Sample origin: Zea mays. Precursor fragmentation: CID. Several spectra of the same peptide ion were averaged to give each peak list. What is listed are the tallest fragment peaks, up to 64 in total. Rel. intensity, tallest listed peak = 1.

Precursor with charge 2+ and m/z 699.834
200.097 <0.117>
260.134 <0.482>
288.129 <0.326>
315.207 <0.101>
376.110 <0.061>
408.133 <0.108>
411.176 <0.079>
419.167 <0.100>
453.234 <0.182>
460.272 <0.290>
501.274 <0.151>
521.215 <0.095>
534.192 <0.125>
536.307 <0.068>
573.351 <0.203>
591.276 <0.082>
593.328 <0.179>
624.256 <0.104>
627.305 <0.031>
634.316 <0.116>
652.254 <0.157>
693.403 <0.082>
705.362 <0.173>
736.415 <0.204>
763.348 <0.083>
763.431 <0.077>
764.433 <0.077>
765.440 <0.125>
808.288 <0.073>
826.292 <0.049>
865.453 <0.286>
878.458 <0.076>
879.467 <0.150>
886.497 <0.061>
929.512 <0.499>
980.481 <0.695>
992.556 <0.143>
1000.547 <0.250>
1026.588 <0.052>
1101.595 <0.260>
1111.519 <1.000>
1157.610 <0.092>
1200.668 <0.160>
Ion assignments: 460.272 y4; 573.351 y5 +L; 736.415 y6 +Y; 865.453 y7 +E; 980.481 y8 +D; 1111.519 y9 +M; 288.129 b2 +TW; 419.167 b3 +M; 534.192 b4 +D; 826.292 b6 +EY; 808.288 b6-H2O; 260.134 a2; 376.110 int MDE; 408.133 int DEY; 521.215 int DEYL
Top hit: TWMDEYLLEAK (99%)
Mods: none
Calculated monoisotopic mass: 1397.6537 Da
Intensity explained: 52%
Cleavages seen: 6 of 10
Protein's organism: Zea mays
Residues the ladder does not order: T1-W2, L8-K11